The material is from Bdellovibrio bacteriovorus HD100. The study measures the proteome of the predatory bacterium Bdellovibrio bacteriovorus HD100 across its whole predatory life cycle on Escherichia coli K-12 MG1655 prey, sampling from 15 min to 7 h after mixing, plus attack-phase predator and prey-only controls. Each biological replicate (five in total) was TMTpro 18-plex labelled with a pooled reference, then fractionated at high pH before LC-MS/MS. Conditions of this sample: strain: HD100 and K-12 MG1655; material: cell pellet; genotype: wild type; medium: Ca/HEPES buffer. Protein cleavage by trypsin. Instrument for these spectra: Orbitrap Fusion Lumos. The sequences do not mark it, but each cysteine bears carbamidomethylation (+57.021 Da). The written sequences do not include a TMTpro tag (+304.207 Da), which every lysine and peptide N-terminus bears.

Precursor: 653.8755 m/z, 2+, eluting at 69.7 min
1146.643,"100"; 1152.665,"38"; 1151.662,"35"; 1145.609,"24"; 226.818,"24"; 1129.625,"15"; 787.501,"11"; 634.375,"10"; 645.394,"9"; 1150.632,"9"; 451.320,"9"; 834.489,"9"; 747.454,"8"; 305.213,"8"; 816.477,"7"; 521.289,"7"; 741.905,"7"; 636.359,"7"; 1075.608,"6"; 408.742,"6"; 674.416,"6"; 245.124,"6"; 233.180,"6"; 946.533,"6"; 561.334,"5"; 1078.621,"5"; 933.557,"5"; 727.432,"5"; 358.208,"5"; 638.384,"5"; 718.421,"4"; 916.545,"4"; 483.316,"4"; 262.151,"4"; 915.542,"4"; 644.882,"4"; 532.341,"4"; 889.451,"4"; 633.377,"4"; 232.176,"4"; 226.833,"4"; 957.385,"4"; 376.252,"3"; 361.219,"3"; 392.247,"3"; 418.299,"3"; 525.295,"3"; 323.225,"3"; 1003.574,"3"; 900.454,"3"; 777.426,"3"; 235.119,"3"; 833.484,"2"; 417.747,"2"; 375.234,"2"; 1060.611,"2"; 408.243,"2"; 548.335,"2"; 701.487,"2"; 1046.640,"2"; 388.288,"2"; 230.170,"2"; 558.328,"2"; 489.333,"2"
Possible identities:
#1 LNWVEVSR | very likely, 90%
PTMs: only the fixed ones
Molecular formula: C53[13C]7H96N14[15N]2O16
Share of listed intensity explained: 8%
Bonds covered: 5 of 7
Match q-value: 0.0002
From protein: Putative cell surface protein (Bd2400, Q6MKJ0)
Neutral mass: 1305.736 Da
Residues whose order the peaks leave open: V4-E5, S7-R8
Fragment ions: intact tag 305.213 | y2-17 245.124 | b5 946.533 | b3 718.421 | y2 262.151 | b2 532.341 | y7 889.451 | y3 361.219 | b1 418.299
Probably mixed in: SEIISVISR (2+, m/z 654.40): y3 375.234 | b2 521.289 | y5 561.334 | b3 634.375 | y6 674.416 | b4 747.454 | y7 787.501 | b5 834.489 | y8 916.545 | b6 933.557 | b7 1046.640